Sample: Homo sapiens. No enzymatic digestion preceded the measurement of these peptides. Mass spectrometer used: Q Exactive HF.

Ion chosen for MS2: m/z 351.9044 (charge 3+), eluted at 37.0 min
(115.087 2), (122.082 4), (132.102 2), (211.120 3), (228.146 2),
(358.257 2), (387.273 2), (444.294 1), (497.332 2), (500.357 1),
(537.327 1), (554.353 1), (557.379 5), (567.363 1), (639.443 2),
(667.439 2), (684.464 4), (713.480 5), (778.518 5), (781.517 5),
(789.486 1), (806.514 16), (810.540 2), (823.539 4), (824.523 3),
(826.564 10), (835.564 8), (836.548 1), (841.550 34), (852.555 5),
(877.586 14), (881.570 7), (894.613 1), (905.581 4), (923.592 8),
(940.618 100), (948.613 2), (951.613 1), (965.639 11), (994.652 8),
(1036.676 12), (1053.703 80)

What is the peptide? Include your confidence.
ARLRGIRVL (near certain)

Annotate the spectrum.
y1 = 132.102; y3 = 387.273; y4 = 500.357; y5 = 557.379; y6 = 713.480; y7 = 826.564; b2 = 228.146; b4 = 497.332; b5 = 554.353; b6 = 667.439; b7 = 823.539; y8-NH3 = 965.639; b2-NH3 = 211.120; b5-NH3 = 537.327; b7-NH3 = 806.514; b8-NH3 = 905.581; a6 = 639.443; prec = 1053.703

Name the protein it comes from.
Beta-hexosaminidase subunit alpha (HEXA, P06865), residues 246 to 254; the same sequence is also encoded elsewhere (other genes: 1).

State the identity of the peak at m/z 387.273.
At m/z 387.273: y3, corresponding to the last 3 residues (RVL), charge 1+.

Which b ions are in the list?
b2, b4, b5, b6 and b7.

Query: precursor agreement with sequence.
By calculation the m/z is 351.9050, which means an error of -1.6 ppm.